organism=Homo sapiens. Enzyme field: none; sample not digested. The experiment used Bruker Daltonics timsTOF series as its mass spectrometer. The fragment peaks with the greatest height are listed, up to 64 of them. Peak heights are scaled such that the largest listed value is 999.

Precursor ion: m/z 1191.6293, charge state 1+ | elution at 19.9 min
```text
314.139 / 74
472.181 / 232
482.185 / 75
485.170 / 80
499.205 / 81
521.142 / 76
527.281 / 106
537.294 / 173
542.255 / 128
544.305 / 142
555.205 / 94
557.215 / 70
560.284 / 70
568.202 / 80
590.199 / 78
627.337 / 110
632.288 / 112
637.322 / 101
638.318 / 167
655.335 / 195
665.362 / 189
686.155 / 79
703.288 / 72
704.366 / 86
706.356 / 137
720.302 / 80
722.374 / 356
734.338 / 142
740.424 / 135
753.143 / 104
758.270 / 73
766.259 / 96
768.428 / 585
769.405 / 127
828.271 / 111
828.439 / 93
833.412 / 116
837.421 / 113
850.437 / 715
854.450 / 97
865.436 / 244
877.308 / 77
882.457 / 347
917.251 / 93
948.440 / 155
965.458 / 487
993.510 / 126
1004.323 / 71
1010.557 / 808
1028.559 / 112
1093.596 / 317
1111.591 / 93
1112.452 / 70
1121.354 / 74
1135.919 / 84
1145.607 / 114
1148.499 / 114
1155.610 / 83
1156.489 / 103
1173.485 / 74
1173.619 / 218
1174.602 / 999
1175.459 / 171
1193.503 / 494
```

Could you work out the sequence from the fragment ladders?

For the precursor at m/z 1191.6293 in charge state 1+, the neutral mass is 1190.622 Da.

y series, reading in from the C-terminus, initial value water plus a proton (19.018):
y(n) 537.294: +518.276 = a gap, not read here
y(n) 665.362: +128.068 = Q
y(n) 722.374: +57.012 = G
y(n) 850.437: +128.063 = Q
y(n) 965.458: +115.021 = D
Beyond the last y ion, up to the whole peptide (MH+): 226.17 = a gap consistent with L/I + L/I

b series, reading in from the N-terminus, initial value a proton (1.007):
b(n) 527.281: +526.274 = a gap, not read here
b(n) 655.335: +128.054 = Q
b(n) 768.428: +113.093 = L/I
b(n) 882.457: +114.029 = N
b(n) 1010.557: +128.100 = K
From the final b ion to the full peptide (MH+, water subtracted): 163.06 = Y

The steps fix <226.17>DQGQLNKY, where a mass stands for residues that they leave open. I and L are not distinguished.

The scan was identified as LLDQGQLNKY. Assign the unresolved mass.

The gap of 226.17 is LL, calculated 226.168.
The peptide's calculated mass is 1190.630 Da.

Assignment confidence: secure, 99%
Interpreted peaks:
internal QGQ	314.14
b5+	527.28
y4+	537.29
a6+	627.34
b6-H2O+	637.32
b6-NH3+	638.32
b6+	655.34
y5+	665.36
y6+	722.37
a7+	740.42
b7+	768.43
y7-NH3+	833.41
y7+	850.44
b8-NH3+	865.44
b8+	882.46
y8-NH3+	948.44
y8+	965.46
b9-NH3+	993.51
b9+	1010.56
precursor-H2O+	1173.62
precursor-NH3+	1174.60